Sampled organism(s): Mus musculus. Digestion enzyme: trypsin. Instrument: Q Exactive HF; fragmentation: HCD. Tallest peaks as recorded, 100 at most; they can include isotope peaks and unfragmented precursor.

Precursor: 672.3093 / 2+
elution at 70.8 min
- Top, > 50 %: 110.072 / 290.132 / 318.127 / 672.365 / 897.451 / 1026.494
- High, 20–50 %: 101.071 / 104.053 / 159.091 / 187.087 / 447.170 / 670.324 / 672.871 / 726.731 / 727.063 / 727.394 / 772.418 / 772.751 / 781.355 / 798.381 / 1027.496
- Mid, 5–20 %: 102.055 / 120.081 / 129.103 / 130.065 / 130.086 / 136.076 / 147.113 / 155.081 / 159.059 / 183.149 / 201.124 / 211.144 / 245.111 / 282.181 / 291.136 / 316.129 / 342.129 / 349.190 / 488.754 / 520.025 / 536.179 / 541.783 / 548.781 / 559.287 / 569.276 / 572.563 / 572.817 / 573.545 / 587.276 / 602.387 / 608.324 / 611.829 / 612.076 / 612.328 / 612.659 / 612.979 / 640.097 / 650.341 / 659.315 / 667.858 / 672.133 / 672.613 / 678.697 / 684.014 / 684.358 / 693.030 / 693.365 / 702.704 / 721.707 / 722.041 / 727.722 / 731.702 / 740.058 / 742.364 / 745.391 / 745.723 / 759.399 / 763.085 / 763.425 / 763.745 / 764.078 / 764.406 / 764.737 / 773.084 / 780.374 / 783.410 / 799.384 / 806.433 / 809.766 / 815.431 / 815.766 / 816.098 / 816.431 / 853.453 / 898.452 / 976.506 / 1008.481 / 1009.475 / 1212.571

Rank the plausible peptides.
MWEVQTGYCVK (0.99)

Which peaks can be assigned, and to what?
Imm-Q (101.071), Imm-E (102.055), Imm-M (104.053), y1-H2O (129.103), y1-NH3 (130.086), Imm-Y (136.076), y1 (147.113), Imm-W (159.091), a2 (290.132), a2 isotope (291.136), b2 (318.127), y3 (349.190), b3 (447.170), y5 (569.276), y6 (670.324), y7-H2O (780.374), y7-NH3 (781.355), y7 (798.381), y7 isotope (799.384), y8 (897.451), y8 isotope (898.452), y9-H2O (1008.481), y9 (1026.494), y9 isotope (1027.496), y10 (1212.571)

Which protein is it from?
Platelet-activating factor acetylhydrolase IB subunit beta (Pafah1b1, P63005), residues 218 to 228.

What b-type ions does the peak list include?
b2 and b3.